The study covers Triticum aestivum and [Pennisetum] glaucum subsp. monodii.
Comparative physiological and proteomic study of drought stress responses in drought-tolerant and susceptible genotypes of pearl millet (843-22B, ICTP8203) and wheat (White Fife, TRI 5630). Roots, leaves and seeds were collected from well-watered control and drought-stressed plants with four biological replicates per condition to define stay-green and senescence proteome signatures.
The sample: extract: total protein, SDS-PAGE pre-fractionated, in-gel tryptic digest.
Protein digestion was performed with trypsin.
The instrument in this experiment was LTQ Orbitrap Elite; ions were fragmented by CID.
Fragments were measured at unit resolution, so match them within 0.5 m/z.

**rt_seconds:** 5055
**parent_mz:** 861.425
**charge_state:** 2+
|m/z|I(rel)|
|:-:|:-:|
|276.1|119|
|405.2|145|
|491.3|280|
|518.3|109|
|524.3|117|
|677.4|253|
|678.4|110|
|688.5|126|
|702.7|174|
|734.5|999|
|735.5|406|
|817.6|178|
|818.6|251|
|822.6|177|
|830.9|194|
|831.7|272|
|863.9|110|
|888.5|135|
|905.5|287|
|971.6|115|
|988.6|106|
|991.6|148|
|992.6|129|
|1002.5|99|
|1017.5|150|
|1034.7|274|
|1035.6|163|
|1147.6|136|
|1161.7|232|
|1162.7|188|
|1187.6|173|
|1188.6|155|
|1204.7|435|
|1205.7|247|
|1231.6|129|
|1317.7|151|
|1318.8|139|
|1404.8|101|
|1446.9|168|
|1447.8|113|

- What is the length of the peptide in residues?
  15 residues long.

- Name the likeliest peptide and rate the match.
  FQELGLEK[+43.0058]GWGDTAK
Probability: 0.90

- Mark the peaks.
  491.3 y5
677.4 y6
734.5 y7
905.5 y8
1034.7 y9
1147.6 y10
1204.7 y11
1317.7 y12
1446.9 y13
276.1 b2
405.2 b3
518.3 b4
688.5 b6
817.6 b7
988.6 b8
1231.6 b10
888.5 y8-NH3
1017.5 y9-NH3
1187.6 y11-NH3
971.6 b8-NH3
678.4 y6 iso1
735.5 y7 iso1
1035.6 y9 iso1
1188.6 y11-NH3 iso1
1205.7 y11 iso1
1318.8 y12 iso1
1447.8 y13 iso1